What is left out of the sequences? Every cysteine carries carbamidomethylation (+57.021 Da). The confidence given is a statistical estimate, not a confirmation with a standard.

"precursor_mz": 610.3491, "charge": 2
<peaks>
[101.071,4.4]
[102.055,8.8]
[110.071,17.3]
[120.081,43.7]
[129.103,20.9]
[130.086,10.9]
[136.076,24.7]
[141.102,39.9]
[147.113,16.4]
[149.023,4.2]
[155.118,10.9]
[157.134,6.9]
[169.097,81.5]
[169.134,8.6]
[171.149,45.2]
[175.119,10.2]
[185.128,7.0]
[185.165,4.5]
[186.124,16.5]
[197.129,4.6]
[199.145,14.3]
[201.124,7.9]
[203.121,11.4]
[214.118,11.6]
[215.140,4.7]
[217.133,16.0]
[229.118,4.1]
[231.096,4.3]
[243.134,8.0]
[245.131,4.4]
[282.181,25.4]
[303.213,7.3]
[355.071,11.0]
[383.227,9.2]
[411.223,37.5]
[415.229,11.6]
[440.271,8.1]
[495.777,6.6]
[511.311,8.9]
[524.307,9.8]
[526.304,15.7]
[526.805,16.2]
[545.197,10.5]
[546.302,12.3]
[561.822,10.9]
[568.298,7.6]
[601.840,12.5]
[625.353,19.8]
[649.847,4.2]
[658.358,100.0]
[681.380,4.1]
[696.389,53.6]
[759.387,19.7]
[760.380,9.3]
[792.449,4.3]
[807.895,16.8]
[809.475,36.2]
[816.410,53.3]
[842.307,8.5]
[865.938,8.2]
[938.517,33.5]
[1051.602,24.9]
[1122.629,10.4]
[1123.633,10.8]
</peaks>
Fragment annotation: {"147.113": "y1+ +K", "303.213": "y2+ +R", "440.271": "y3+ +H", "511.311": "y4+ +A", "625.353": "y5+ +N", "696.389": "y6+ +A", "809.475": "y7+ +I", "938.517": "y8+ +E", "1051.602": "y9+ +L", "526.304": "y9++", "1122.629": "y10+ +A", "561.822": "y10++", "169.097": "b2+ +PA", "282.181": "b3+ +L", "411.223": "b4+ +E", "524.307": "b5+ +I", "129.103": "y1-H2O+", "130.086": "y1-NH3+", "792.449": "y7-NH3+", "141.102": "a2+", "383.227": "a4+", "601.840": "parent-NH3++", "157.134": "int AL-CO", "185.128": "int AL", "215.140": "int LE-CO", "243.134": "int LE", "102.055": "E immonium", "110.071": "H immonium", "526.805": "y9++ iso1", "1123.633": "y10+ iso1"}
Ranking: {"PALEIANAHRK": "high"}
Elemental formula: C53H90N18O15
Bond coverage: 10 of 10

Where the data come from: Species: Homo sapiens. Sample conditions: method: Q Exactive, LC-MS/MS. Fragmentation mode: HCD.